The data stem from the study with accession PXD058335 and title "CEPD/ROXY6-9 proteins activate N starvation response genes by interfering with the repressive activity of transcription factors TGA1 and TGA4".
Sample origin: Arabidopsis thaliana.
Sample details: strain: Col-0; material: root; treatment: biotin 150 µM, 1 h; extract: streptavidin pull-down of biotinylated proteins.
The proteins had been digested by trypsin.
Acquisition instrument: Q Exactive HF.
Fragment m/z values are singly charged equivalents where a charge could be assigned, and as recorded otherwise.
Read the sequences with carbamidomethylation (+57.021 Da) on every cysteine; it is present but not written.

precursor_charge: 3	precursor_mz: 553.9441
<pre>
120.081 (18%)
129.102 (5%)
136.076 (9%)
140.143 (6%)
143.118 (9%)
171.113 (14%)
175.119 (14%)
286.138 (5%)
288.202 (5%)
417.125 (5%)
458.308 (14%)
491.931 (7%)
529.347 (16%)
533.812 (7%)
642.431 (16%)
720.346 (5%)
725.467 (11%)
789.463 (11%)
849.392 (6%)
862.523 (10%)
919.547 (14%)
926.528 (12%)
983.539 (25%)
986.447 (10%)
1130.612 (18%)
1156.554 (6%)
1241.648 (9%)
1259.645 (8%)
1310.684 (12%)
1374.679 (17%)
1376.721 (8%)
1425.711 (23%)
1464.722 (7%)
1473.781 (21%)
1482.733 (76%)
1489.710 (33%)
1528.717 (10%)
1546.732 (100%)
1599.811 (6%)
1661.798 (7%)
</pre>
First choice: LGDDEFGHM[Oxidation]LAGILR - secure, 99%
Mods: oxidation on M9 | Chemical formula: C72H114N20O23S | Precursor mass error: +1.1 ppm | Share of listed intensity explained: 82% | Bond coverage: 13 of 14 | Observed mass: 1658.810 Da
Explained peaks: imm. F = 120.081 | a2 = 143.118 | b2 = 171.113 | y1 = 175.119 | b3 = 286.138 | y2 = 288.202 | internal-GDDE = 417.125 | y4 = 458.308 | y5 = 529.347 | y6 = 642.431 | y7-64 = 725.467 | y7 = 789.463 | y8-64 = 862.523 | y9-64 = 919.547 | y8 = 926.528 | y9 = 983.539 | y10 = 1130.612 | y11-18 = 1241.648 | y11 = 1259.645 | y12-64 = 1310.684 | y12 = 1374.679 | y13-64 = 1425.711 | y14-64 = 1482.733 | y13 = 1489.710 | y14-18 = 1528.717 | y14 = 1546.732